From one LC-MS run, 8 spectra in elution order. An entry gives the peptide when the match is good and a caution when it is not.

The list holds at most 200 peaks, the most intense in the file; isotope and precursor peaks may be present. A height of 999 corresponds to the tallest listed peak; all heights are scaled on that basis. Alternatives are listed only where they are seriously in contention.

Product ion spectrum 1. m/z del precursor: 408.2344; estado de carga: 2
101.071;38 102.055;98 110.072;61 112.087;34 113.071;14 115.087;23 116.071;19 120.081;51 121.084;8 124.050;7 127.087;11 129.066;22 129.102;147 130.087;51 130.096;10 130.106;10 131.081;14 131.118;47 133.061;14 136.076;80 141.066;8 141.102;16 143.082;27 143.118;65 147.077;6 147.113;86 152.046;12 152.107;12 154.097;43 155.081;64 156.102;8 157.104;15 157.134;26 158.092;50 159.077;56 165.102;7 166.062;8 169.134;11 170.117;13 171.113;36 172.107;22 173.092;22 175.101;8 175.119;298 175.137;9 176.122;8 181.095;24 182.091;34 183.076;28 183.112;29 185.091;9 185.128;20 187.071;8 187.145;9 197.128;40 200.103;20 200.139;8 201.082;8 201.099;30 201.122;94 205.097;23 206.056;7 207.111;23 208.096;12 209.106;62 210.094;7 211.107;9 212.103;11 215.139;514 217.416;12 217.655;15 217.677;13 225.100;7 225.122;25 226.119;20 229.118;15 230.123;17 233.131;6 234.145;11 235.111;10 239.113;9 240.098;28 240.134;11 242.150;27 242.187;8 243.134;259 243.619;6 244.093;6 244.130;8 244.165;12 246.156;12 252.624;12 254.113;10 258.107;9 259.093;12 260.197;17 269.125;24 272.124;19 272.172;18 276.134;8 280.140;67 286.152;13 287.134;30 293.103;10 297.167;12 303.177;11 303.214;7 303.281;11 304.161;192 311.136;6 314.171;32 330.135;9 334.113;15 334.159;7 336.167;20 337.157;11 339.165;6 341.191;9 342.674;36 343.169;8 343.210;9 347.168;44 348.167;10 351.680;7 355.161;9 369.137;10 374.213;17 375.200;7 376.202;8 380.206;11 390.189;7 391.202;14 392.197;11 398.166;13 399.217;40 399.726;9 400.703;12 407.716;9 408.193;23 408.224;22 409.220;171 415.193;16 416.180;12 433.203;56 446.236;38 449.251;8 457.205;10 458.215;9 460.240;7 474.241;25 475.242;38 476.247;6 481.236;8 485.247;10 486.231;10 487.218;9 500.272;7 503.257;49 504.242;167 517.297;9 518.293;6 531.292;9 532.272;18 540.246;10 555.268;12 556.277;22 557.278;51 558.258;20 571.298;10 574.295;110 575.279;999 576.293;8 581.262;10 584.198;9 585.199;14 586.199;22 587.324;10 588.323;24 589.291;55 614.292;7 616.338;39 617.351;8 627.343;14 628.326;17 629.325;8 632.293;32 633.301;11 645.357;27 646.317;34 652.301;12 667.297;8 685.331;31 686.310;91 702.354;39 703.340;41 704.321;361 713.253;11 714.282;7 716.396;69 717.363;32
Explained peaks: y1 = 147.113, y2 = 260.197, y4 = 517.297, y5 = 645.357, y6 = 716.396, b2 = 171.113, b5 = 556.277, y1-H2O = 129.102, y1-NH3 = 130.087, y2-H2O = 242.187, y4-NH3 = 500.272, y5-H2O = 627.343, y5-NH3 = 628.326, a2 = 143.118, parent-NH3++ = 399.726, imm Q = 101.071, imm E = 102.055, y1-H2O isotope = 130.106, y5-NH3 isotope = 629.325
Proposed peptide: VAQQEIK, possible

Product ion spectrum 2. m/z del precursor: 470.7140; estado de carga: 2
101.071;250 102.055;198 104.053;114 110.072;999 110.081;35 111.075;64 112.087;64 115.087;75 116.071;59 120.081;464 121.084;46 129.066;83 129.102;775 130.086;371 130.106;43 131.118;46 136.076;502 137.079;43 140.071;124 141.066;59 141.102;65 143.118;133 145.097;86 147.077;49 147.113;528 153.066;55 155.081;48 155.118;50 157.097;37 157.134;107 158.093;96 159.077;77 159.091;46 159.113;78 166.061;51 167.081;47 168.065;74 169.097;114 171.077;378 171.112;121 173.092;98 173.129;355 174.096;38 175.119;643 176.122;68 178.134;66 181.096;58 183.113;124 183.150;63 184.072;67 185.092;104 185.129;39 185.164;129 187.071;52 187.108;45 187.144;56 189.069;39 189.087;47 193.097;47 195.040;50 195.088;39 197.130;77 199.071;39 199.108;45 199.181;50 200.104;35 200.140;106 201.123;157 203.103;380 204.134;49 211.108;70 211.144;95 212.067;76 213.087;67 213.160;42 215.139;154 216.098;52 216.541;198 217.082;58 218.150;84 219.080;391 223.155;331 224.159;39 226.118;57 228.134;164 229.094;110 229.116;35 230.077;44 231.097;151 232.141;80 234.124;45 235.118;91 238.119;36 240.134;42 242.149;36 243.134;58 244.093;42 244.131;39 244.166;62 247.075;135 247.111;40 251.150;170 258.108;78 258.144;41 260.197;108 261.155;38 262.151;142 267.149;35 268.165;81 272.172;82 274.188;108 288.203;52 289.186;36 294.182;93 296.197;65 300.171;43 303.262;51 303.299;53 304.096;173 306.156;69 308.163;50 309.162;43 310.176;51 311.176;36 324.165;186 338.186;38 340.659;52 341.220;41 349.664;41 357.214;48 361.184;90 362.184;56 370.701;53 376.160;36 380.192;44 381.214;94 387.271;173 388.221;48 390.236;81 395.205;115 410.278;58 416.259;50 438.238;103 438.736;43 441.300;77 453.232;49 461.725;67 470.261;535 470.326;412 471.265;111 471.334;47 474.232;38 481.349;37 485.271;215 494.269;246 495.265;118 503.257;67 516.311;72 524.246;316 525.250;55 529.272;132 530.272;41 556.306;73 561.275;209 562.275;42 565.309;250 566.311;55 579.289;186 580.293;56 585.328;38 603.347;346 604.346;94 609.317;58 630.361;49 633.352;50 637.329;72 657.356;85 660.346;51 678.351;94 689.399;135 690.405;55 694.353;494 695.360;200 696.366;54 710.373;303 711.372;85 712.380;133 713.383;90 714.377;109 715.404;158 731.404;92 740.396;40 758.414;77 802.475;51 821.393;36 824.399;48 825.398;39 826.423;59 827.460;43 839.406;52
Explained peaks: none made
Proposed peptide: unknown
Part of the spectrum fits: NNFAVGYR, 2+, precursor 470.74. Ions: y1 = 175.119, b2 = 229.094, b3 = 376.160, y3 = 395.205, y4 = 494.269, y5 = 565.309, y6 = 712.380, y7 = 826.423

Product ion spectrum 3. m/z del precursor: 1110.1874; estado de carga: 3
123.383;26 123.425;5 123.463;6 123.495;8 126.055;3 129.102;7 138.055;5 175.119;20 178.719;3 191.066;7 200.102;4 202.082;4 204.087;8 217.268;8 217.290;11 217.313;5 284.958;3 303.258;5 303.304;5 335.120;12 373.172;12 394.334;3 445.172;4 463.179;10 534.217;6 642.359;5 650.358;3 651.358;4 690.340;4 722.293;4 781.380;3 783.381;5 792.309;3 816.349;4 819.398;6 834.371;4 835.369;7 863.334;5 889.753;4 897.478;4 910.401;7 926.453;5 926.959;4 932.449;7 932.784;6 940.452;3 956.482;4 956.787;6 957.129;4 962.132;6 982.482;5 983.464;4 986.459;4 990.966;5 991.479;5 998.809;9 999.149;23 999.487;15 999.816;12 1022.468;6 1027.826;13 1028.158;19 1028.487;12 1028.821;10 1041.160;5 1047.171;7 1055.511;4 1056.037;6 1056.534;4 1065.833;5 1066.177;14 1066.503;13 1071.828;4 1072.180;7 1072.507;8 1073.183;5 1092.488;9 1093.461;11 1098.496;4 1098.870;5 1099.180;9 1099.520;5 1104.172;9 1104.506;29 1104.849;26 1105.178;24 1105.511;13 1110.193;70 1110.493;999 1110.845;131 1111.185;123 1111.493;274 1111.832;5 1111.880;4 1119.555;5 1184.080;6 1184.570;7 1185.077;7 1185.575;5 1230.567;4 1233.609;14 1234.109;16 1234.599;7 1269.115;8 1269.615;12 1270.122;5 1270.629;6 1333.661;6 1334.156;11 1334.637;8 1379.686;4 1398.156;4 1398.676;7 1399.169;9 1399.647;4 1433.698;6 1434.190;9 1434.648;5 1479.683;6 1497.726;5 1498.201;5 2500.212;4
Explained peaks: none made
Proposed peptide: unidentified

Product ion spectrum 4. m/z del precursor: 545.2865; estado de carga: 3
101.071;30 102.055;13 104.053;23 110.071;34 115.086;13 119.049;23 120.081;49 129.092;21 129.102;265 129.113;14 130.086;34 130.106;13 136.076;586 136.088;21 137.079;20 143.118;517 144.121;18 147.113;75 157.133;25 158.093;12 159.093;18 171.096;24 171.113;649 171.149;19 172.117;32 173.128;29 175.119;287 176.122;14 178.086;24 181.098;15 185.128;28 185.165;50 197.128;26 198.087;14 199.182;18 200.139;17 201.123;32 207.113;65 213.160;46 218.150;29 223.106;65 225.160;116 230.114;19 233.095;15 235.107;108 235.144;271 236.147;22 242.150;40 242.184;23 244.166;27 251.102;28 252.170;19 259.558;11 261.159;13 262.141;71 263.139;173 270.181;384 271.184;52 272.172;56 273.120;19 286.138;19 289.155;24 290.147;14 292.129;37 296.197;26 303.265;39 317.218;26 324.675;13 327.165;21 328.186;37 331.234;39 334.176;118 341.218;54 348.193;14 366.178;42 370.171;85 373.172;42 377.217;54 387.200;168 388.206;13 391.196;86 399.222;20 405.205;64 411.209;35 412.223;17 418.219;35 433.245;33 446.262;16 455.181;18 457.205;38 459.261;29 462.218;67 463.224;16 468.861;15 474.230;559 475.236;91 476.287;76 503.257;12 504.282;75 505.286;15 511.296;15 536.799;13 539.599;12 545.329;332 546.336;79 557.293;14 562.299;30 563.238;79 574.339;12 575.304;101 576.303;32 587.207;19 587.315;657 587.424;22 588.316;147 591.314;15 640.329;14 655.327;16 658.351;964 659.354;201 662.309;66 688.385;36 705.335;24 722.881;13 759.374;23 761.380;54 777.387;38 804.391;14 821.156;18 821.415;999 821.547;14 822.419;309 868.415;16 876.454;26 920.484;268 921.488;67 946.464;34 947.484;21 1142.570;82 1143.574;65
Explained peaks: y1 = 147.113, y2 = 262.141, y4 = 462.218, y5 = 575.304, y6 = 688.385, y10 = 1142.570, b2 = 251.102, b8 = 946.464, y1-H2O = 129.102, y1-NH3 = 130.086, y3-H2O = 373.172, y5-H2O = 557.293, b2-H2O = 233.095, a2 = 223.106, imm Q = 101.071, imm E = 102.055, imm Y = 136.076, y1-H2O isotope = 130.106, imm Y isotope = 137.079, y4 isotope = 463.224, y5 isotope = 576.303, y10 isotope = 1143.574
Proposed peptide: YSLKPNDQILAEDK, probable
Chemical formula: C72H116N18O25
Error: +1.1 ppm
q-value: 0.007
Further peaks fit a co-eluting peptide: GIVYAISPDR, 2+, precursor 545.80. Ions: b2 = 171.113, y1 = 175.119, b3 = 270.181, y2 = 290.147, y3 = 387.200, b4 = 433.245, y4 = 474.230, b5 = 504.282, y5 = 587.315, y6 = 658.351, y7 = 821.415, y8 = 920.484

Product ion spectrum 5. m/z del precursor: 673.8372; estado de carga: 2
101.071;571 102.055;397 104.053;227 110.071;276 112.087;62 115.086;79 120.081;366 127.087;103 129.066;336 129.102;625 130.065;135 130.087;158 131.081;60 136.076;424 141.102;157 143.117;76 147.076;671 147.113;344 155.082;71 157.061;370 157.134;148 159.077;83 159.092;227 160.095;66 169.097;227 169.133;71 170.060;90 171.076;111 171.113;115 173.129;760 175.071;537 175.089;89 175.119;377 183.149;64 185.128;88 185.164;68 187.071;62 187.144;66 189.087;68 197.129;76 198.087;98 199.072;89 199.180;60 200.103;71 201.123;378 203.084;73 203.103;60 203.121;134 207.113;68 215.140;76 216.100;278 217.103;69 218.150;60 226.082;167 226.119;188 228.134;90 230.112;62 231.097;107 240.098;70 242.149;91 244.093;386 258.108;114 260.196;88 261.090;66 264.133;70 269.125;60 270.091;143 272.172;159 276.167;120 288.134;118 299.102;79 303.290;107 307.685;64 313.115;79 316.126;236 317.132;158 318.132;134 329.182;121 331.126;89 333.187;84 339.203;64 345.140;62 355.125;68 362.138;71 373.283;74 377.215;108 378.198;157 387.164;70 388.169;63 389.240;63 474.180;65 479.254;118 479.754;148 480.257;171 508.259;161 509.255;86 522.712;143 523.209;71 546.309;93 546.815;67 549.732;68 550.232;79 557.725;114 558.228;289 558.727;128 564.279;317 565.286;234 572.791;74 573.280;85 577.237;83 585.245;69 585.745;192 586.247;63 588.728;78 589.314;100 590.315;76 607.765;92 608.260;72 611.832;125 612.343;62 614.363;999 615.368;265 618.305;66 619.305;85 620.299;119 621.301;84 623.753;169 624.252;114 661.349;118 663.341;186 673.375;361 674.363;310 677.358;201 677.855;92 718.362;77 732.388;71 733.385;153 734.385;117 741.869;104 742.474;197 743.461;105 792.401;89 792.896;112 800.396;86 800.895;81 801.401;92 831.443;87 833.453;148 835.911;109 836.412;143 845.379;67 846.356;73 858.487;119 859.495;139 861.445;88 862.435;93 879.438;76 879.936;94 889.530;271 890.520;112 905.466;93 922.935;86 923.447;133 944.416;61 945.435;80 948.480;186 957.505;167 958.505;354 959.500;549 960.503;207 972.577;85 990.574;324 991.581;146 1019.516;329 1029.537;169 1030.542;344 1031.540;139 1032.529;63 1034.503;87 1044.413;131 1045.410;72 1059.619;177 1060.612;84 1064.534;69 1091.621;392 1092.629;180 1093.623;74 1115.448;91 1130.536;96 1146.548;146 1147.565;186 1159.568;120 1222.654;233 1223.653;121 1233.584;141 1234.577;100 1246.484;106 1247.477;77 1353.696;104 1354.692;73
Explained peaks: y1 = 147.113, y3 = 389.240, y5 = 589.314, y6 = 718.362, y7 = 831.443, y10 = 1146.548, y11 = 1233.584, b2 = 201.123, y1-H2O = 129.102, y1-NH3 = 130.087, a2 = 173.129, imm E = 102.055, y5 isotope = 590.315, y11 isotope = 1234.577
Proposed peptide: ISDAELEAELEK, unlikely
Further peaks fit a co-eluting peptide: SIQADGLVWGSSK, 2+, precursor 674.35. Ions: b3 = 329.182, y4 = 378.198, y5 = 564.279, y8 = 833.453, y9 = 948.480, y10 = 1019.516

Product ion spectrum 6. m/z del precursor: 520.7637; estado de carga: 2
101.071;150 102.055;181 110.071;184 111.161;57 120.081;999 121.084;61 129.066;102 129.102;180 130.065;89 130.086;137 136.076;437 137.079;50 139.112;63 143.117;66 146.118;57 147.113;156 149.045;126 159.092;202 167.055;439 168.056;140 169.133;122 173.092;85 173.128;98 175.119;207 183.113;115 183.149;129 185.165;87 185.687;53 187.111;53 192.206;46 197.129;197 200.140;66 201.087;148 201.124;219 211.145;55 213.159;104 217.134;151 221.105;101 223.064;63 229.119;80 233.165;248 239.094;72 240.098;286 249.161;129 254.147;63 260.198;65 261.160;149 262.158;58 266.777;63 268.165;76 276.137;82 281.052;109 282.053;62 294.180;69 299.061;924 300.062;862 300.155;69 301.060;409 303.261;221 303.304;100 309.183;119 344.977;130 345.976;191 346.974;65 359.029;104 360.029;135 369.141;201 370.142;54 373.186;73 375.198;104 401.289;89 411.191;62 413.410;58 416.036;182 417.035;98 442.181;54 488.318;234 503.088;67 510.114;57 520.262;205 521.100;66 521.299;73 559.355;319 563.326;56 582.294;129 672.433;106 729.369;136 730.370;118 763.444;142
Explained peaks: none made
Proposed peptide: not identified

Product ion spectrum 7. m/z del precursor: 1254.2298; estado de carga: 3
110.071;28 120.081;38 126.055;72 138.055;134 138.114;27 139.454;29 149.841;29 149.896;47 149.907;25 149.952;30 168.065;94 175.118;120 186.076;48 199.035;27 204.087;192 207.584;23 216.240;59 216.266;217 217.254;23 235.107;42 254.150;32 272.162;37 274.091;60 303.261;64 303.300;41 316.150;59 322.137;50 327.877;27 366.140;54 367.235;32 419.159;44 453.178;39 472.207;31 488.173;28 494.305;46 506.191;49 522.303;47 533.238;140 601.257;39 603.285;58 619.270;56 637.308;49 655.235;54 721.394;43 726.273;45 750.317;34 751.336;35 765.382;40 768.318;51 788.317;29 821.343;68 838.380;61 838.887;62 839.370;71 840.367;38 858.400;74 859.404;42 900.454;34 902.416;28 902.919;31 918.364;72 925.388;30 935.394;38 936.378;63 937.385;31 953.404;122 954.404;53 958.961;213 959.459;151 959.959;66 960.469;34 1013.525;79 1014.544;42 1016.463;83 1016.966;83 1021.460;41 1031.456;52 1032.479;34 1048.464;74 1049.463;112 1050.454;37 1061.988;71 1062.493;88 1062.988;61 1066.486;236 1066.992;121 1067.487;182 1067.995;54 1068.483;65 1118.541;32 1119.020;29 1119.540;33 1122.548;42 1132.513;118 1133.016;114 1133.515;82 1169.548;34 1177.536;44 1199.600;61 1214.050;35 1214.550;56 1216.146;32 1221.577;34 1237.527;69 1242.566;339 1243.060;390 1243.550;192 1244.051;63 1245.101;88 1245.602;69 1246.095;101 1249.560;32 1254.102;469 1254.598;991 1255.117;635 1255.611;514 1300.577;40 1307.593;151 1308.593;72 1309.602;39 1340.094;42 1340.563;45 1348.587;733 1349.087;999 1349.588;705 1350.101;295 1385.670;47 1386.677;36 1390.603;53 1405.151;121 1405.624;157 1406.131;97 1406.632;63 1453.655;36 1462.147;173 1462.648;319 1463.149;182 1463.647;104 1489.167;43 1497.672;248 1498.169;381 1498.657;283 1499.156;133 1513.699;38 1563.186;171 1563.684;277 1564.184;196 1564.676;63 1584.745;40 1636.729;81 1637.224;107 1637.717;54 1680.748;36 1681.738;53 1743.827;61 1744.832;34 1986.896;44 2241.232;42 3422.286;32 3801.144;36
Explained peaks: y1 = 175.118, y5 = 603.285, y8 = 858.400, y10 = 1032.479, y13 = 1307.593, y16++ = 838.380, y17++ = 902.416, y18++ = 958.961, y19++ = 1016.463, y21++ = 1132.513, y22++ = 1214.050, y23++ = 1242.566, b3 = 316.150, b7 = 768.318, b8 = 839.370, b9 = 953.404, b10 = 1066.486, b14 = 1497.672, y15-H2O++ = 751.336, b5-H2O = 472.207, b6-H2O = 619.270, b7-H2O = 750.317, b8-H2O = 821.343, b9-H2O = 935.394, b9-NH3 = 936.378, b10-H2O = 1048.464, b10-NH3 = 1049.463, int. SSF = 322.137, int. SSFM = 453.178, imm F = 120.081, y16++ isotope = 838.887, b8 isotope = 840.367, y8 isotope = 859.404, y17++ isotope = 902.919, b9-NH3 isotope = 937.385, b9 isotope = 954.404, y18++ isotope = 959.459, y18++ 2nd isotope = 959.959, y19++ isotope = 1016.966, b10 isotope = 1067.487, b10 2nd isotope = 1068.483, y21++ isotope = 1133.016, y21++ 2nd isotope = 1133.515, y22++ isotope = 1214.550, y23++ isotope = 1243.060, y13 isotope = 1308.593, y13 2nd isotope = 1309.602
Proposed peptide: LSDSSFMANLPNGYMTDLQRPDSSTSSPASPAMER, probable
Chemical formula: C156H246N44O58S3
Error: -3.7 ppm
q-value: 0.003

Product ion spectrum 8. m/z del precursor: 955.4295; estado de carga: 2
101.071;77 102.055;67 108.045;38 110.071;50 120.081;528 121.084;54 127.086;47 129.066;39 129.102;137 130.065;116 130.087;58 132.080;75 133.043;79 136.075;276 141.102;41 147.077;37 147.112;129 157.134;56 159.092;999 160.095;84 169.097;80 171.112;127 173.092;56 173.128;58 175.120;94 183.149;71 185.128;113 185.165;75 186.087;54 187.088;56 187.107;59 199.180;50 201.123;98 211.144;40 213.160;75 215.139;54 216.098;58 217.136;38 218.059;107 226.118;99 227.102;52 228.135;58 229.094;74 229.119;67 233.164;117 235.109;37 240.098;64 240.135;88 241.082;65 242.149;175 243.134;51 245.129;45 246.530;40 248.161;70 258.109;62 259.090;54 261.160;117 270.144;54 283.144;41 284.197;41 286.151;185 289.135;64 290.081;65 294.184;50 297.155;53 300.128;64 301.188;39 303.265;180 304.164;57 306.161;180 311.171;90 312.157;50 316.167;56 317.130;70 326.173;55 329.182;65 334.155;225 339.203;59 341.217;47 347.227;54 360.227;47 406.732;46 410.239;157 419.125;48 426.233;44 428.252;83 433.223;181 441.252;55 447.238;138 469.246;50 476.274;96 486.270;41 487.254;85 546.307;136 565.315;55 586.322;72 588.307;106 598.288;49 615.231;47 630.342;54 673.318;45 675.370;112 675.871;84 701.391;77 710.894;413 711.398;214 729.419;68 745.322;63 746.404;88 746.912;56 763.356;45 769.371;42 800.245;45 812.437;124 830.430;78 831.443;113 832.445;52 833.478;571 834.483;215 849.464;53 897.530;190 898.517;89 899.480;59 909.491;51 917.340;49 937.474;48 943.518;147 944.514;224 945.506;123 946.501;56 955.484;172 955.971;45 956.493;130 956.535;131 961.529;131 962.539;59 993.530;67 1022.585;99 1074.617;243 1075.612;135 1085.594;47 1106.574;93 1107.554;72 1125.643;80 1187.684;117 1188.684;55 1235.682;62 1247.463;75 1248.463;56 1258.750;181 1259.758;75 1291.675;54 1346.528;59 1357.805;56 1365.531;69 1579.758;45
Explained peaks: none made
Proposed peptide: unidentified

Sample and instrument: The sample is from Homo sapiens. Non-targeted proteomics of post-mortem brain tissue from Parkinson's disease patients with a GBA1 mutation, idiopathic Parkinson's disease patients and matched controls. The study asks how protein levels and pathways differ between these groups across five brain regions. Sample conditions: material: brain tissue; clinical group: idiopathic Parkinson's disease. Digested with trypsin. MS2 spectra: HCD, acquired on Q Exactive HF.